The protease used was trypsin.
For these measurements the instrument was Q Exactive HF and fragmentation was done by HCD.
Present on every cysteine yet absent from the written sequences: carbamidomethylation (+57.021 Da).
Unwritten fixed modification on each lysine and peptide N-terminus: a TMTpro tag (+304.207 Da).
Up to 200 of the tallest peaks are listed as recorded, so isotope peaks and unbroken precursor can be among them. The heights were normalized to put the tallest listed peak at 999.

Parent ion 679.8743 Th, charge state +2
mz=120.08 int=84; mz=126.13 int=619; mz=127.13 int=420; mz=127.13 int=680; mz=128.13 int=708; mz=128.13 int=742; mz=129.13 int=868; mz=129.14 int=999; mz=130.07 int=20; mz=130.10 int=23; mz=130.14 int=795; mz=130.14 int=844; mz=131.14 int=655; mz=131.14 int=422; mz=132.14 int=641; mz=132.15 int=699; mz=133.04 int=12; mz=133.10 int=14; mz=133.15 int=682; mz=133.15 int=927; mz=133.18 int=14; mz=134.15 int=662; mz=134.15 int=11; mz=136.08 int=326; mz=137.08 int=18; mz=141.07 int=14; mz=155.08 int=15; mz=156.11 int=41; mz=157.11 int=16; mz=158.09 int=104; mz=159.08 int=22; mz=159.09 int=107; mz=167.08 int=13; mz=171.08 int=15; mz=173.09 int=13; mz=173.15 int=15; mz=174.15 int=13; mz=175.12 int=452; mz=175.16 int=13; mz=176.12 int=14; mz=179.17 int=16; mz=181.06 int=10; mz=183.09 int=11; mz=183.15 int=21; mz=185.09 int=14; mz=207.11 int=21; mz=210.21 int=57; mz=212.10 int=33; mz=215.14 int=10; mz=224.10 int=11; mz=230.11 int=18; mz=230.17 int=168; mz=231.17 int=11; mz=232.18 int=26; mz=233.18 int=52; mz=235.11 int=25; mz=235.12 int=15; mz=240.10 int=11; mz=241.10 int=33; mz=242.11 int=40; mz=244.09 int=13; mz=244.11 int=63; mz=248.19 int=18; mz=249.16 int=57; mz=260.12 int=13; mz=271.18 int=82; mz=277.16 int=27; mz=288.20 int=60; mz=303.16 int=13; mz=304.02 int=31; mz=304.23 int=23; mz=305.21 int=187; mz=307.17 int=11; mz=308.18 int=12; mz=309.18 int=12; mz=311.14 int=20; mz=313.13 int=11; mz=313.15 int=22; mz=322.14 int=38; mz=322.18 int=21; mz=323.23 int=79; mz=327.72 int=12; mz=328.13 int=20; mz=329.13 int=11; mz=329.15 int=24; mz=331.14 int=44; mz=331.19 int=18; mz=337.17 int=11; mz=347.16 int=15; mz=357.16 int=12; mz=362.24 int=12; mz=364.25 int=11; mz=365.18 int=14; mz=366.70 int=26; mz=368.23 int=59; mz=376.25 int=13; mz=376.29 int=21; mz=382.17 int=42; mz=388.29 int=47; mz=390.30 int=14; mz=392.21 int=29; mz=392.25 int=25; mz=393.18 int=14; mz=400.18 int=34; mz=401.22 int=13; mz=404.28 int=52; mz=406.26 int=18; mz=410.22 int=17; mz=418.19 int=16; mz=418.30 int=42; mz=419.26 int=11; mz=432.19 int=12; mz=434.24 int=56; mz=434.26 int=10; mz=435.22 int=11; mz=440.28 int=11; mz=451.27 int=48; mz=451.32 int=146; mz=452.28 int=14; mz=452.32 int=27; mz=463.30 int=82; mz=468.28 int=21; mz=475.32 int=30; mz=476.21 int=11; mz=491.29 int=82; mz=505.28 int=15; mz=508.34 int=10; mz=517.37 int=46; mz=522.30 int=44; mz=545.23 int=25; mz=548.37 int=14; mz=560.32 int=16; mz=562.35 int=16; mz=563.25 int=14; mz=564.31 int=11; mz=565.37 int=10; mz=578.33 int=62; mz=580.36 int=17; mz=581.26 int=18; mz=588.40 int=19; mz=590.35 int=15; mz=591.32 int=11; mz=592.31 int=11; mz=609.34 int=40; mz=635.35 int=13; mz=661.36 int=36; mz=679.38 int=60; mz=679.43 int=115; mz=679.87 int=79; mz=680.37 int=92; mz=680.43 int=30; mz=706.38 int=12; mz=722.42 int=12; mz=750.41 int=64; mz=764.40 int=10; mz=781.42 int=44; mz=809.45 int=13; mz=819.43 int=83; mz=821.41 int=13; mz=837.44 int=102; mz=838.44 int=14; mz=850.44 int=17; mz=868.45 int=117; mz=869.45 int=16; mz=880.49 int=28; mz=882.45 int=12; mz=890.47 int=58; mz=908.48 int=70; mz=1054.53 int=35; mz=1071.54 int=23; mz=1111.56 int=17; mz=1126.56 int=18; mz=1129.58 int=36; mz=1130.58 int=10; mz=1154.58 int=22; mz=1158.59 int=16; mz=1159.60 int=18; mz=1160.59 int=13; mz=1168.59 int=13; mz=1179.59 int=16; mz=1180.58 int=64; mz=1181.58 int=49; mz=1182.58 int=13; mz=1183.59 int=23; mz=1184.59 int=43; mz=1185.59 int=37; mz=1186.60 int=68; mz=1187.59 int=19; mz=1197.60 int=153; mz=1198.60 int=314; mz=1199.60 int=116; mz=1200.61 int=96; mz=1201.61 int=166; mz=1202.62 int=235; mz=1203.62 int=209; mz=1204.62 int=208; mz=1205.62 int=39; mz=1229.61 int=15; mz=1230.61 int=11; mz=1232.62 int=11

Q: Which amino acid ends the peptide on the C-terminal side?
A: Residue: arginine (R).

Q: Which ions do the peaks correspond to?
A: y(1) +R 175.12; y(2) +L 288.20; y(3) +Y 451.27; y(4) +A 522.30; y(5) +S 609.34; y(7) +TA 781.42; y(8) +S 868.45; b(1) +W 491.29; b(2) +S 578.33; b(4) +TA 750.41; b(5) +S 837.44; b(6) +A 908.48; b(7) +Y 1071.54; y(1)-H2O 157.11; y(1)-NH3 158.09; y(2)-NH3 271.18; y(3)-NH3 434.24; y(4)-NH3 505.28; y(5)-H2O 591.32; y(5)-NH3 592.31; y(7)-NH3 764.40; y(8)-H2O 850.44; b(2)-H2O 560.32; b(3)-H2O 661.36; b(5)-H2O 819.43; b(6)-H2O 890.47; a(1) 463.30; a(4) 722.42; a(5) 809.45; a(6) 880.49; p(2+) 679.87; int ASA-H2O 212.10; int ASA 230.11; int STA-H2O 242.11; int STA 260.12; int SAY 322.14; int STAS 347.16; int ASAY 393.18; int SAYL 435.22; imm. Y 136.08; imm. W 159.09; intact tag 305.21; reporter 126.13; reporter 127.13; reporter 127.13; reporter 128.13; reporter 128.13; reporter 129.13; reporter 129.14; reporter 130.14; reporter 130.14; reporter 131.14; reporter 131.14; reporter 132.14; reporter 132.15; reporter 133.15; reporter 133.15; reporter 134.15; reporter 134.15; imm. Y isotope 137.08; y(1) isotope 176.12; p(2+) isotope 680.37; b(5) isotope 838.44; y(8) isotope 869.45

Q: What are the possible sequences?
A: WSTASAYLR (prob. 99%)